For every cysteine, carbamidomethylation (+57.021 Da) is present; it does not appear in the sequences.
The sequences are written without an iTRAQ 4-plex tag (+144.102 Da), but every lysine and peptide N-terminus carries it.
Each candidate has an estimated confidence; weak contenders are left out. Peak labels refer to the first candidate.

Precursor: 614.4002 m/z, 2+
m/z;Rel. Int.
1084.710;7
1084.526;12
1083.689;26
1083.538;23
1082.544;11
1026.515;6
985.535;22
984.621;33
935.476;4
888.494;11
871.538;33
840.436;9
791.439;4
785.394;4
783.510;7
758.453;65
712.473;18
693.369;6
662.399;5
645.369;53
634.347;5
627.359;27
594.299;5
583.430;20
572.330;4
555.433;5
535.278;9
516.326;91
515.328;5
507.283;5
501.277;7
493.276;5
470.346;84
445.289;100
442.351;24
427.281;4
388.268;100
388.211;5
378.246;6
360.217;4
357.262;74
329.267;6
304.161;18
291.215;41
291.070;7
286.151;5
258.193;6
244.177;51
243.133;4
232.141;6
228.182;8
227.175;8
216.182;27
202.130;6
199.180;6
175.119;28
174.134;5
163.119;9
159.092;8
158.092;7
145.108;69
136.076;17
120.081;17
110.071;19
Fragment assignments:
* 388.268 = y2
* 445.289 = y3
* 516.326 = y4
* 470.346 = b3
* 357.262 = b2
* 145.108 = intact tag
* 758.453 = y6
* 645.369 = y5
* 244.177 = b1
* 291.215 = y1
* 984.621 = y8
* 871.538 = y7
* 216.182 = a1
* 627.359 = y5-H2O
* 442.351 = a3
* 583.430 = b4
* 712.473 = b5
* 227.175 = internal-LL
* 783.510 = b6
* 329.267 = a2
* 199.180 = internal-LL-CO
* 555.433 = a4
* 243.133 = internal-LE
* 427.281 = y3-H2O
Matches:
  VLLLEAGPK, 99%
Modifications: only the fixed ones
Molecular formula: C52[13C]6H102N12[15N]2O14
Calculated monoisotopic mass: 1226.7842 Da
Mass error: +1.3 ppm
Intensity explained: 72%
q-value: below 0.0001
From protein: Choline dehydrogenase, mitochondrial (Chdh, Q8BJ64)
Location: 69-77
Species: Mus musculus
Neutral mass: 1226.786 Da
Order taken from the database: none

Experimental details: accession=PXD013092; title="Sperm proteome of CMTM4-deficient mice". The sample was sourced from Mus musculus. Recorded for this sample: material: sperm; itraq mix: Cmtm4 knockout and wild type. Digest: trypsin. The peptides were measured on Q Exactive.